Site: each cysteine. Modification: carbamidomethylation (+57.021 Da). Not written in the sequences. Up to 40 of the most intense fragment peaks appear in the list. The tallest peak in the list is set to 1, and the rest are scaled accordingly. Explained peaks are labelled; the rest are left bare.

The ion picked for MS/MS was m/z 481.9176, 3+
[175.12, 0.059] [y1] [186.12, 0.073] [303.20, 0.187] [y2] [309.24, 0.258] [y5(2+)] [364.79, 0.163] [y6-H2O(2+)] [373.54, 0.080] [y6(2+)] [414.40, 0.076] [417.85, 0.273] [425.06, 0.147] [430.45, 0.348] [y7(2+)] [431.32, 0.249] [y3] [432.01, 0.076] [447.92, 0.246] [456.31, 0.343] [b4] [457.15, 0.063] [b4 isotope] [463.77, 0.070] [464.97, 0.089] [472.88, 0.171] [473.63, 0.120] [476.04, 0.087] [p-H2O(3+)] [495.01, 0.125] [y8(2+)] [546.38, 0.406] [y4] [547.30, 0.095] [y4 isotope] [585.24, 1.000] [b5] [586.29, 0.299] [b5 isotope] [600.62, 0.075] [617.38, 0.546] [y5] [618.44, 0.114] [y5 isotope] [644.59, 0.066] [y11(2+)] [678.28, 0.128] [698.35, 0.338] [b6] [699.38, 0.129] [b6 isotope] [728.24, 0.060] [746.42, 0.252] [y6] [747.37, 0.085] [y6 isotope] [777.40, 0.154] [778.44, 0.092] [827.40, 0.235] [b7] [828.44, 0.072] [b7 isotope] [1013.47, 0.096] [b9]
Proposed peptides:
#1 RSPDELEADKQR (firm)
Chemical formula: C58H98N20O23
Theoretical neutral mass: 1442.7114 Da
Explained intensity: 75%
Cleavages seen: 9 of 11

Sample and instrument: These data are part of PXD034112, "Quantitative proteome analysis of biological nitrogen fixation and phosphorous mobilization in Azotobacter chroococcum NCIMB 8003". Cells washed in phosphate buffer, sonicated, proteins precipitated with 2D Clean-Up kit, resuspended in urea buffer; label-free LC-MS/MS on Orbitrap Fusion. The sample: organism: Azotobacter chroococcum; strain: NCIMB 8003; material: cells. Enzyme: trypsin. Spectra were acquired by CID fragmentation; the instrument was Orbitrap Fusion. Low-resolution MS/MS; allow 0.5 m/z on fragment masses.